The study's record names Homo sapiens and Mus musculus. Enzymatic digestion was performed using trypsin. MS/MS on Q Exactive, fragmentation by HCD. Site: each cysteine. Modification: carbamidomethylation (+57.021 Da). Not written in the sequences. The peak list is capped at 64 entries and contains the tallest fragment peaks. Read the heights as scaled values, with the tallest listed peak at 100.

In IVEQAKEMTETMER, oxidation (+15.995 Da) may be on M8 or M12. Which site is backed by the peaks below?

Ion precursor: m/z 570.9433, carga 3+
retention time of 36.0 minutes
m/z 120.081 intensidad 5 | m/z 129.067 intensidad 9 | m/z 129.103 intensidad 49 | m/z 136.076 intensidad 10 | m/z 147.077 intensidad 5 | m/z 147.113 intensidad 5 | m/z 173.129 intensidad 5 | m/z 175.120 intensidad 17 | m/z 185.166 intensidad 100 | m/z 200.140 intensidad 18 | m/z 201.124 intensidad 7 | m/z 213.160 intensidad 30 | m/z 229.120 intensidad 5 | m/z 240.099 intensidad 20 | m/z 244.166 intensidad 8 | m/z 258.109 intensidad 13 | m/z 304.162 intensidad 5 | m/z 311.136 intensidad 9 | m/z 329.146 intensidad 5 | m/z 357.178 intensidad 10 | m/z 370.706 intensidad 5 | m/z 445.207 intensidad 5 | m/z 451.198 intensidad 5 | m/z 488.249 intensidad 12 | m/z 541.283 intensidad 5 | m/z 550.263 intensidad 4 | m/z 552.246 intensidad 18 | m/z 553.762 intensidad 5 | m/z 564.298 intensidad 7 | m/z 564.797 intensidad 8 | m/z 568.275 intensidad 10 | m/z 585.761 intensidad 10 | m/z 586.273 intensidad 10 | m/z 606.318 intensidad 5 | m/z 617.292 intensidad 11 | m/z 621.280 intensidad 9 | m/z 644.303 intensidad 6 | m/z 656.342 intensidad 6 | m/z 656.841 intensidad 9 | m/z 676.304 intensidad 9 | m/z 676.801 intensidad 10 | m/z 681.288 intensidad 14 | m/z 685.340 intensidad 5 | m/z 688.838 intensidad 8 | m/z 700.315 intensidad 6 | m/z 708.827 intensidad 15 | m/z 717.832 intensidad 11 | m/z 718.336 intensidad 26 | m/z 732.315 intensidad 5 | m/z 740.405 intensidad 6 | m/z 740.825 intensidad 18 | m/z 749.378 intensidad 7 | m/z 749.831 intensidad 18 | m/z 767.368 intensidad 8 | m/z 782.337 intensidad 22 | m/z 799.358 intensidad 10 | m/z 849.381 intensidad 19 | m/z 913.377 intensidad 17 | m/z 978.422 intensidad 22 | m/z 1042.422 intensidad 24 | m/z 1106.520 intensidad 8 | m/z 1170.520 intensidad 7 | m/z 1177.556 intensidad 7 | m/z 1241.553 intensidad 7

Looking at y4 at 552.246, y5 at 681.288 and y6 at 782.337, the match is with M12, not with M8. So it is M12: IVEQAKEMTETM[Oxidation]ER.

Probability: 0.99
Annotated peaks: 175.120 -> y1, 185.166 -> a2, 200.140 -> int. AK, 201.124 -> int. VE-CO, 213.160 -> b2, 229.120 -> int. VE, 240.099 -> int. EQ-H2O, 258.109 -> int. EQ, 304.162 -> y2, 311.136 -> int. EQA-H2O, 329.146 -> int. EQA, 357.178 -> int. VEQ, 451.198 -> y3, 488.249 -> y4-CH4SO, 552.246 -> y4, 553.762 -> y9-CH4SO²⁺, 585.761 -> y9²⁺, 617.292 -> y5-CH4SO, 621.280 -> y10²⁺, 676.304 -> y11-H2O²⁺, 676.801 -> y11-NH3²⁺, 681.288 -> y5, 717.832 -> y12-CH4SO²⁺, 718.336 -> y6-CH4SO, 740.825 -> y12-H2O²⁺, 749.831 -> y12²⁺, 767.368 -> y13-CH4SO²⁺, 782.337 -> y6, 799.358 -> y13²⁺, 849.381 -> y7-CH4SO, 913.377 -> y7, 978.422 -> y8-CH4SO, 1042.422 -> y8, 1106.520 -> y9-CH4SO, 1170.520 -> y9, 1177.556 -> y10-CH4SO, 1241.553 -> y10